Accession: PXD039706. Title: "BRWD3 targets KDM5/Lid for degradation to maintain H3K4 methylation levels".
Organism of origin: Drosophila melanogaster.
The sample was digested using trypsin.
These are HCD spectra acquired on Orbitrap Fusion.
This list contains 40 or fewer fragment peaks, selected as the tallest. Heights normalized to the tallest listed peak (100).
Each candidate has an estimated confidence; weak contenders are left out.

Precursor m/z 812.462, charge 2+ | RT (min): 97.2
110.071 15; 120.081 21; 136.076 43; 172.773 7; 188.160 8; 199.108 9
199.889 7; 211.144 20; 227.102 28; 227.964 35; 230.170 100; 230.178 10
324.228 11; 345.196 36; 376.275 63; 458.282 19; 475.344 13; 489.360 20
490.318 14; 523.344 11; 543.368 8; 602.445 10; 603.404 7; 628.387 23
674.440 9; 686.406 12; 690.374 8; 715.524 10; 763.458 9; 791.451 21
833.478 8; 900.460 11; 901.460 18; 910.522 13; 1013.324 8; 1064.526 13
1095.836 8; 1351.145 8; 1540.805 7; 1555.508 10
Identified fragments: 376.275 [y1 +K[+229.1629]] | 523.344 [y2 +F] | 686.406 [y3 +Y] | 833.478 [y4 +F] | 345.196 [b1 +[+229.1629]-D] | 458.282 [b2 +I] | 628.387 [b4 +LG] | 791.451 [b5 +Y] | 543.368 [a3] | 763.458 [a5] | 120.081 [immonium F] | 136.076 [immonium Y] | 230.170 [intact tag]
ID: [+229.1629]-DILGYFYFK[+229.1629], 99%
Chemical formula: C76[13C]8H120N12[15N]2O18
Matched intensity: 53%
Bond coverage: 7 of 8
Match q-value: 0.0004
Protein: Very long-chain fatty acid transport protein (Fatp3, Q8SXR7)
Protein's organism: Drosophila melanogaster
Measured neutral mass: 1622.909 Da
Order not fixed by the main ion series: L3-G4